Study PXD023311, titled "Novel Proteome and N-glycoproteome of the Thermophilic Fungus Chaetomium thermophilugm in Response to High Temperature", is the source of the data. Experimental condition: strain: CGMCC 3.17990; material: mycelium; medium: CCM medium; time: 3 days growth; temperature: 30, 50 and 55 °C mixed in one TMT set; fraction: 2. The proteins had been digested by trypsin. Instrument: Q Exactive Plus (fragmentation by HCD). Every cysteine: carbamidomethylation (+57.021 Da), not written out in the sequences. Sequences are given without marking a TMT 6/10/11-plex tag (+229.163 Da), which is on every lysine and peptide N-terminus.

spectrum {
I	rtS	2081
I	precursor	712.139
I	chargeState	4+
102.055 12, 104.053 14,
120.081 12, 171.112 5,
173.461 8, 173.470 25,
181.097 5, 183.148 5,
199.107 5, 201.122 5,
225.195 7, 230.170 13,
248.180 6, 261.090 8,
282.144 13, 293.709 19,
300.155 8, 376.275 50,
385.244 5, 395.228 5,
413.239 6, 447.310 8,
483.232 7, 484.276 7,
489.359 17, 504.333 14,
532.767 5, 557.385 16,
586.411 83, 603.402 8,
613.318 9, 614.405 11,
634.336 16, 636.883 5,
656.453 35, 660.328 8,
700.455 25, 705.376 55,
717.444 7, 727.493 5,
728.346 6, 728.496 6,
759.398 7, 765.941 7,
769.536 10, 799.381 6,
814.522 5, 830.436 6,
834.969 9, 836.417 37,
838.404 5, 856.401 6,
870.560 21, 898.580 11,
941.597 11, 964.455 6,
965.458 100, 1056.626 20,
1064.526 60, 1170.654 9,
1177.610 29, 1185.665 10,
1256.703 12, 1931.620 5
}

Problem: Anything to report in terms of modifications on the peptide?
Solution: Yes, it bears deamidation on N16.

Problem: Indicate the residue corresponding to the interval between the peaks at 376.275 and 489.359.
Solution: The difference is 113.084, which corresponds to leucine or isoleucine (L/I), residue mass 113.084.

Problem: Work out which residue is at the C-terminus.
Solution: The residue is lysine (K).

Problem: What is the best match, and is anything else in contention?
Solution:
1. AFADAMEVIPTTLAEN[+0.9840]AGLNPIK	very strong

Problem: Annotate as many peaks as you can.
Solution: 102.055: imm. E, 104.053: imm. M, 120.081: imm. F, 171.112: internal GL, 181.097: internal PT-H2O, 199.107: internal PT, 230.170: cleaved tag, 261.090: internal ME, 282.144: internal PTT-H2O, 293.709: y3++, 300.155: internal PTT, 376.275: y1+, 413.239: internal IPTT, 484.276: internal PTTLA, 489.359: y2+, 586.411: y3+, 613.318: internal PTTLAE, 634.336: b4+, 700.455: y4+, 705.376: b5+, 834.969: y14++, 836.417: b6+, 870.560: y6+, 941.597: y7+, 965.458: b7+, 1056.626: y8+, 1064.526: b8+, 1177.610: b9+, 1185.665: y9+, 1256.703: y10+

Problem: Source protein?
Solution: T-complex protein 1 subunit delta (CTHT_0054460, G0SBR0, Chaetomium thermophilum), residues 470 to 492.

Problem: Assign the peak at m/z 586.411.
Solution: The annotation at m/z 586.411 is y3+, which stands for the last 3 residues (PIK), charge 1+.

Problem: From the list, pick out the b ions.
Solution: b4, b5, b6, b7, b8 and b9.

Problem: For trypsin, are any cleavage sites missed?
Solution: Missed cleavages: none.